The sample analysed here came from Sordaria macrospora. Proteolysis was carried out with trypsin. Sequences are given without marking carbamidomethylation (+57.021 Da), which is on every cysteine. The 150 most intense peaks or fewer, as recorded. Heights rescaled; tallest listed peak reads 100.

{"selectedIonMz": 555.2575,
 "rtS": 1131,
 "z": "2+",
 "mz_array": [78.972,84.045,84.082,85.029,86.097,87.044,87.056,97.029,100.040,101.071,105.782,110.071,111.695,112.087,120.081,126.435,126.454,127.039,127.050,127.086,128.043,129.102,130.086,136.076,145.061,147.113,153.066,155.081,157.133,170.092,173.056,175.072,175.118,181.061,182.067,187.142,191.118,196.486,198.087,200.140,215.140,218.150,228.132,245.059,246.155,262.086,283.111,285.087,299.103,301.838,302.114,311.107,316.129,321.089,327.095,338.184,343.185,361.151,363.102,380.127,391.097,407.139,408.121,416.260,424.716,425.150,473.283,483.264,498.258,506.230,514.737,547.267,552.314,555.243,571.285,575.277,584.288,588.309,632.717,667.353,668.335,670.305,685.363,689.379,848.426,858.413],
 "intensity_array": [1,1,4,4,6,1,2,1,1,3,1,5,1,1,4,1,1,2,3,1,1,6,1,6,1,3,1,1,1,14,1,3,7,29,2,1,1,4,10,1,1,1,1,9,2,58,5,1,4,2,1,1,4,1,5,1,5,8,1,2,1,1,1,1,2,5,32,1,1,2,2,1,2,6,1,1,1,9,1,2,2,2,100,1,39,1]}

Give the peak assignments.
- 175.118: y1
- 246.155: y2
- 416.260: y4
- 473.283: y5
- 588.309: y6
- 685.363: y7
- 343.185: y7^2
- 848.426: y8
- 424.716: y8^2
- 262.086: b2
- 425.150: b3
- 571.285: y6-17
- 667.353: y7-18
- 668.335: y7-17
- 198.087: b2-64
- 245.059: b2-17
- 361.151: b3-64
- 407.139: b3-18
- 408.121: b3-17
- 87.056: a1
- 145.061: int(DG-28)
- 173.056: int(DG)
- 228.132: int(GGI)
- 283.111: int(M[+15.9949]Y-28)
- 311.107: int(M[+15.9949]Y)
- 86.097: L/I immonium
- 112.087: R-17 immonium
- 136.076: Y immonium

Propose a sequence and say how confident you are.
NM[+15.9949]YPDGGIAR 0.99

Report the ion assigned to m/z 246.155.
The peak at m/z 246.155 belongs to y2, i.e. the last 2 residues (AR), charge 1+.